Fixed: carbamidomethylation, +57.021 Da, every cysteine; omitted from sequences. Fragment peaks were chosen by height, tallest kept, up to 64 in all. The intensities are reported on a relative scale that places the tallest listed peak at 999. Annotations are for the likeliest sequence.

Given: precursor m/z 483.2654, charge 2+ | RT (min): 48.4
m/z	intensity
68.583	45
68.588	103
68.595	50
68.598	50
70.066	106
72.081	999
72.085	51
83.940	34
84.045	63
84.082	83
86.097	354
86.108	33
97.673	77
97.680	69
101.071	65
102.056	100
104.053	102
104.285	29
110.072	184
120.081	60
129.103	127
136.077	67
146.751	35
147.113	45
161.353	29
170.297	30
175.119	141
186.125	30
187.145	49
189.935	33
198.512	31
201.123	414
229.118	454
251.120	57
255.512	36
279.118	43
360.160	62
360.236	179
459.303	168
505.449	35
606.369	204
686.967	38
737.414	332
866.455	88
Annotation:
| m/z | ion |
|---|---|
| 175.119 | y1 |
| 360.236 | y3 |
| 459.303 | y4 |
| 606.369 | y5 |
| 737.414 | y6 |
| 866.455 | y7 |
| 229.118 | b2 |
| 360.160 | b3 |
| 201.123 | a2 |
| 186.125 | int GK |
| 251.120 | int MF-CO |
| 279.118 | int MF |
| 72.081 | immonium V |
| 84.045 | immonium E-H2O |
| 84.082 | immonium K-NH3 |
| 102.056 | immonium E |
| 104.053 | immonium M |
| 120.081 | immonium F |
Rank 1: VEMFVGKR
How sure: firm, 99%
Other possibilities: none
Modified residues: none; Chemical formula: C43H72N12O11S; Monoisotopic mass: 964.5164 Da; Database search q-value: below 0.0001; From protein: Treble clef zinc finger domain-containing protein (LtaPh_3431800, A0A640KTN6); Position in protein: 81-88; Organism: Leishmania tarentolae; Observed mass: 964.516 Da; Residues the ladder does not order: G6-K7

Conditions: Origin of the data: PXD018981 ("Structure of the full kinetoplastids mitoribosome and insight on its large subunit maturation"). The study's record names Leishmania tarentolae and Trypanosoma cruzi cruzi. The peptides come from proteins digested with trypsin. Instrument: Q Exactive; fragmentation: HCD.